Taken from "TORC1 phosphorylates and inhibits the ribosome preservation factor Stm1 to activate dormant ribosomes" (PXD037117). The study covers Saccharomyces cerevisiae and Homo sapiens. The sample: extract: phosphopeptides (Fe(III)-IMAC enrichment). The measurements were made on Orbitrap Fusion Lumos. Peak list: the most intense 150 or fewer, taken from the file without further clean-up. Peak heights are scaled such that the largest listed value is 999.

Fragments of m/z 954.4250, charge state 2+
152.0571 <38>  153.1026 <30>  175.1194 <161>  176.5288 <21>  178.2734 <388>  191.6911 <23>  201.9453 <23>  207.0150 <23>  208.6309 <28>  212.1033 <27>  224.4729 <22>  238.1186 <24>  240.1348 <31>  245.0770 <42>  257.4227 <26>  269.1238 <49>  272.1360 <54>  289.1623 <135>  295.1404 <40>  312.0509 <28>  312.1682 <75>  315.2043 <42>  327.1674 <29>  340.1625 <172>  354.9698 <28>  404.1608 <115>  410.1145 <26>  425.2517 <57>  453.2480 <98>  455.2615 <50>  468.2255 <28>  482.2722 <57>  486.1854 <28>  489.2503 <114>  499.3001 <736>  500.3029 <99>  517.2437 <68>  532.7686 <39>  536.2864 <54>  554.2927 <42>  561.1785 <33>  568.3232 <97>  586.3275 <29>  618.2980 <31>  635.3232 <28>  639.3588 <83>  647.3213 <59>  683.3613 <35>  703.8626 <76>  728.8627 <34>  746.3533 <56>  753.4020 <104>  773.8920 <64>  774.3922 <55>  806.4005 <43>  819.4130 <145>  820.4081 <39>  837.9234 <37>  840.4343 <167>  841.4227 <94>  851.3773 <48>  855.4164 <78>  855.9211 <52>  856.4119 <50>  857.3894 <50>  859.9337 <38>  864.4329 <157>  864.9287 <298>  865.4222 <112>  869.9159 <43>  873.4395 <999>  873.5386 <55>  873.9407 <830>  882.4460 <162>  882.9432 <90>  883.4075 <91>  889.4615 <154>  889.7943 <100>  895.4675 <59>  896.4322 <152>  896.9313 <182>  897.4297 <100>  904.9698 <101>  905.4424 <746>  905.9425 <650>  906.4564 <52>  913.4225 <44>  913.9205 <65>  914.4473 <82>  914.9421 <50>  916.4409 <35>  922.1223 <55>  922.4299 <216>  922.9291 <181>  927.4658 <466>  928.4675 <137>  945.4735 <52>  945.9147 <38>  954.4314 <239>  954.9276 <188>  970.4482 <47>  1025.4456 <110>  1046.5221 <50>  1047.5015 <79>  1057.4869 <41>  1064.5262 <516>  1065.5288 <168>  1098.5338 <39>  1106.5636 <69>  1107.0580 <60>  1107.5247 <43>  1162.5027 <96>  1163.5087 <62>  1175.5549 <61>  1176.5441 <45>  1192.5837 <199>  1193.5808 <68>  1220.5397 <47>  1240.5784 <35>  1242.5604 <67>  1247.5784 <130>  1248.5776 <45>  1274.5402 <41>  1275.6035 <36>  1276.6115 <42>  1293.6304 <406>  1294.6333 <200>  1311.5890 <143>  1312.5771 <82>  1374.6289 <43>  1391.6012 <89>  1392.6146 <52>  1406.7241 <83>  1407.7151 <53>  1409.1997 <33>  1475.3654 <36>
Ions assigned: 175.1194 = y1 | 289.1623 = y2 | 499.3001 = y4 | 851.3773 = y7 | 1025.4456 = y9 | 1162.5027 = y10 | 1391.6012 = y12 | 404.1608 = b5 | 517.2437 = b6 | 618.2980 = b7 | 746.3533 = b8 | 883.4075 = b9 | 970.4482 = b10 | 1057.4869 = b11 | 1242.5604 = b13 | 272.1360 = y2-NH3 | 482.2722 = y4-NH3 | 568.3232 = y5-H3PO4 | 639.3588 = y6-H3PO4 | 753.4020 = y7-H3PO4 | 840.4343 = y8-H3PO4 | 927.4658 = y9-H3PO4 | 1064.5262 = y10-H3PO4 | 532.7686 = y10-H3PO4^2+ | 1192.5837 = y11-H3PO4 | 1293.6304 = y12-H3PO4 | 647.3213 = y12-H3PO4^2+ | 1406.7241 = y13-H3PO4 | 703.8626 = y13-H3PO4^2+ | 869.9159 = y17-H3PO4^2+ | 340.1625 = b5-CH4SO | 453.2480 = b6-CH4SO | 554.2927 = b7-CH4SO | 819.4130 = b9-CH4SO | 906.4564 = b10-CH4SO | 1107.5247 = b12-CH4SO | 1311.5890 = b14-H3PO4 | 489.2503 = a6 | 855.4164 = a9 | 905.4424 = precursor-H3PO4^2+ | 922.4299 = precursor-CH4SO^2+ | 945.9147 = precursor-NH3^2+ | 954.4314 = precursor^2+ | 500.3029 = y4 13C | 820.4081 = b9-CH4SO 13C | 856.4119 = a9 13C | 905.9425 = precursor-H3PO4^2+ 13C | 922.9291 = precursor-CH4SO^2+ 13C | 928.4675 = y9-H3PO4 13C | 954.9276 = precursor^2+ 13C | 1065.5288 = y10-H3PO4 13C | 1163.5087 = y10 13C | 1193.5808 = y11-H3PO4 13C | 1294.6333 = y12-H3PO4 13C | 1312.5771 = b14-H3PO4 13C | 1392.6146 = y12 13C | 1407.7151 = y13-H3PO4 13C
Candidate peptides:
1. AGAGM(+15.99)ITQHSSNAS(+79.97)PINR: 99%
Chemical formula: C73H123N26O30PS; Calculated mass: 1906.8357 Da; Precursor mass error: -0.1 ppm; Explained intensity: 56%; Cleavages seen: 11 of 17; Precursor neutral mass: 1906.835 Da; Order not shown by the fragments: A1-M5, N12-A13, P15-I16